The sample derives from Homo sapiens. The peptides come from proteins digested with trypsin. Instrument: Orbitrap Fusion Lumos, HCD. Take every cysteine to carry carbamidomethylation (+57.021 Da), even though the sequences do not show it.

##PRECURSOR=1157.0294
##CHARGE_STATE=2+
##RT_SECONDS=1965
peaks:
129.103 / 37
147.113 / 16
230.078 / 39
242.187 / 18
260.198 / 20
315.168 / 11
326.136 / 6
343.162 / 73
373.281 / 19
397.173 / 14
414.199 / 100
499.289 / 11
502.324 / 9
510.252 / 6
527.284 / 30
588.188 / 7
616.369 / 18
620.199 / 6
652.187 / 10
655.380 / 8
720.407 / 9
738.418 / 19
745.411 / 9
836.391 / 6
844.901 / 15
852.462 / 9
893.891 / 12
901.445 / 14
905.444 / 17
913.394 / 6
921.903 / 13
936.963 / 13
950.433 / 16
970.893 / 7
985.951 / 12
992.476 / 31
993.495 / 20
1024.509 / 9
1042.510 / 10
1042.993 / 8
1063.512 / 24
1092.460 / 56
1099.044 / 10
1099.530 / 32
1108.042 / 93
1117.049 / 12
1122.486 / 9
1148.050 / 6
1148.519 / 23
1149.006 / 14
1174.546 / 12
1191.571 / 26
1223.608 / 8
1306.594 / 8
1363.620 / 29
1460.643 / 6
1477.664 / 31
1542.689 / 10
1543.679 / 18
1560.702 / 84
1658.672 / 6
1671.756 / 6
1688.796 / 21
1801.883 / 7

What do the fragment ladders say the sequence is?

Neutral precursor mass: 2312.044 Da, from m/z 1157.0294 at charge 2+.

From a start of water plus a proton (19.018), the y ions read from the C-terminal end:
y1 147.113: +128.095 = K
y2 260.198: +113.085 = L/I
y3 373.281: +113.083 = L/I
y4 502.324: +129.043 = E
y5 616.369: +114.045 = N
y6 745.411: +129.042 = E
y7 905.444: +160.033 = C(+57.02)
y8 992.476: +87.032 = S
y9 1063.512: +71.036 = A
y10 1191.571: +128.059 = Q
y11 1306.594: +115.023 = D
y12 1363.620: +57.026 = G
y13 1477.664: +114.044 = N
y14 1658.672: +181.008 = T(+79.97)
From the last y ion to the intact peptide (MH+): 654.38 = an unassigned stretch

Here is the b series, read from the N-terminus and starting from a proton (1.007):
b2 230.078: +229.071 = a gap that may be D + N (this step gives no order)
b3 343.162: +113.084 = L/I
b4 414.199: +71.037 = A
b5 527.284: +113.085 = L/I
b6 655.380: +128.096 = K
b7 836.391: +181.011 = T(+79.97)
b8 950.433: +114.042 = N
b10 1122.486: +172.053 = a gap that may be D + G (this step gives no order)

The steps fix <229.071>LALKT(ph)NGDQASCENELLK, where a mass stands for residues that they leave open. Leu and Ile weigh the same, so both are written L.

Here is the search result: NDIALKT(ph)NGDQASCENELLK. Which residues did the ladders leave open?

229.071 = ND (calculated 229.070)
The peptide's calculated mass is 2312.036 Da.

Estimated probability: 99%
Identified fragments:
y_1-H2O	129.103
y_1	147.113
b_2	230.078
y_2-H2O	242.187
y_2	260.198
a_3	315.168
b_3-NH3	326.136
b_3	343.162
y_3	373.281
b_4-NH3	397.173
b_4	414.199
a_5	499.289
y_4	502.324
b_5	527.284
y_5	616.369
b_6	655.380
b_7-H3PO4	738.418
y_6	745.411
b_7	836.391
y_15-H3PO4^2	844.901
b_8-H3PO4	852.462
y_15^2	893.891
y_16-H3PO4^2	901.445
y_7	905.444
b_17-H3PO4^2	921.903
y_17-H3PO4^2	936.963
b_8	950.433
b_17^2	970.893
y_17^2	985.951
y_8	992.476
y_18-H3PO4^2	993.495
b_10-H3PO4	1024.509
y_9	1063.512
p-H3PO4^2	1108.042
b_10	1122.486
p-NH3^2	1148.519
y_10-NH3	1174.546
y_10	1191.571
b_12-H3PO4	1223.608
y_11	1306.594
y_12	1363.620
y_13-NH3	1460.643
y_13	1477.664
y_14-H3PO4	1560.702
y_14	1658.672
y_15-H3PO4	1688.796
y_16-H3PO4	1801.883